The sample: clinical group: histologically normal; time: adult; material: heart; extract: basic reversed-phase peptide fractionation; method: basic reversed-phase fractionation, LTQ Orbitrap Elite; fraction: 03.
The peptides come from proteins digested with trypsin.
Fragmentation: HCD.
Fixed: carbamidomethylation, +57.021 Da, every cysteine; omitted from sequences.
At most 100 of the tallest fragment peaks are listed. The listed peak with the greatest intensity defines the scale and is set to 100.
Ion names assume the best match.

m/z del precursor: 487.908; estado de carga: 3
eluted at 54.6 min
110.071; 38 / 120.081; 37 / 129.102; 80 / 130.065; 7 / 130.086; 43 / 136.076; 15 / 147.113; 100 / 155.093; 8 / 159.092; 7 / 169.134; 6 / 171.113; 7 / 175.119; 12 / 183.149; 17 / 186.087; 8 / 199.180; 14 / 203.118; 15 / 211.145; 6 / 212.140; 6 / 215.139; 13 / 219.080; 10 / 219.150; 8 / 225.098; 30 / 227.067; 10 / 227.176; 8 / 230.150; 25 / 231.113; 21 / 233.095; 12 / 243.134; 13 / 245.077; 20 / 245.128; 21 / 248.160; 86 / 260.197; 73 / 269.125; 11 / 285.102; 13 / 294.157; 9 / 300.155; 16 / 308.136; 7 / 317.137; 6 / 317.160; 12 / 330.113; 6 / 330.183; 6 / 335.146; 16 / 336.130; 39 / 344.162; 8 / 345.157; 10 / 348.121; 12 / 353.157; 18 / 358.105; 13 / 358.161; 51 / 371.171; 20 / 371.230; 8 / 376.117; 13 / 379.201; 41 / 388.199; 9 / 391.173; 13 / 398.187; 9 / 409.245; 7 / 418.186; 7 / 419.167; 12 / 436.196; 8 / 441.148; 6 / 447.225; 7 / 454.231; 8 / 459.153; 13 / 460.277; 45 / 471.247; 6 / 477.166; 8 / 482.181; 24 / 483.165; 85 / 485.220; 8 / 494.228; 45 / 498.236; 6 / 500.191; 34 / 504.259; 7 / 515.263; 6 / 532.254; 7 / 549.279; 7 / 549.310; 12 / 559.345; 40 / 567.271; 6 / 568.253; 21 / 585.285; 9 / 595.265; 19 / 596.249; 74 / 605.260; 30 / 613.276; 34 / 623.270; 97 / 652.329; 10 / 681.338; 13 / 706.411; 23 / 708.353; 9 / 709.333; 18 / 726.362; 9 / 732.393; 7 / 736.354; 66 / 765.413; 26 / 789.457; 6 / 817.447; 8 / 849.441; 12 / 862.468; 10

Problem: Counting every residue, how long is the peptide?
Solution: 12 amino acid residues.

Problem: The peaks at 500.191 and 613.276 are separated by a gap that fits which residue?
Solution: Spacing 113.085 -> leucine or isoleucine (L/I), residue mass 113.084.

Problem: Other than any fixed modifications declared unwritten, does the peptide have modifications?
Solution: The answer is yes: oxidation on M4.

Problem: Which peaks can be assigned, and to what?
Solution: [(110.071, "imm(H)"), (129.102, "y1-H2O"), (130.086, "y1-NH3"), (147.113, "y1"), (199.180, "internal-LL-CO"), (215.139, "internal-IE-CO"), (225.098, "internal-SH"), (227.067, "internal-ED-H2O"), (227.176, "internal-LL"), (230.150, "y2-H2O"), (233.095, "internal-MT"), (243.134, "internal-IE"), (245.077, "internal-ED"), (248.160, "y2"), (285.102, "internal-HM(ox)"), (330.113, "internal-DMT-H2O"), (335.146, "b3-H2O"), (336.130, "b3-NH3"), (348.121, "internal-DMT"), (353.157, "b3"), (358.105, "internal-EDM-H2O"), (358.161, "internal-IED"), (376.117, "internal-EDM"), (379.201, "y3"), (398.187, "internal-HM(ox)L"), (436.196, "b4-CH4SO"), (471.247, "internal-LIED"), (477.166, "internal-EDMT"), (482.181, "b4-H2O"), (483.165, "b4-NH3"), (485.220, "internal-SHM(ox)L"), (494.228, "y4"), (500.191, "b4"), (549.279, "b5-CH4SO"), (585.285, "a5"), (595.265, "b5-H2O"), (596.249, "b5-NH3"), (605.260, "y5-H2O"), (613.276, "b5"), (623.270, "y5"), (708.353, "b6-H2O"), (709.333, "b6-NH3"), (726.362, "b6"), (736.354, "y6"), (849.441, "y7")]

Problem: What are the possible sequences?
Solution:
- QSHM(ox)LLIEDMTK [99%]

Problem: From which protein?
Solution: Titin (TTN, Q8WZ42), residues 2408 to 2419.

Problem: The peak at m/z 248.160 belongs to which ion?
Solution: It is y2 at m/z 248.160: the last 2 residues (TK), charge 1+.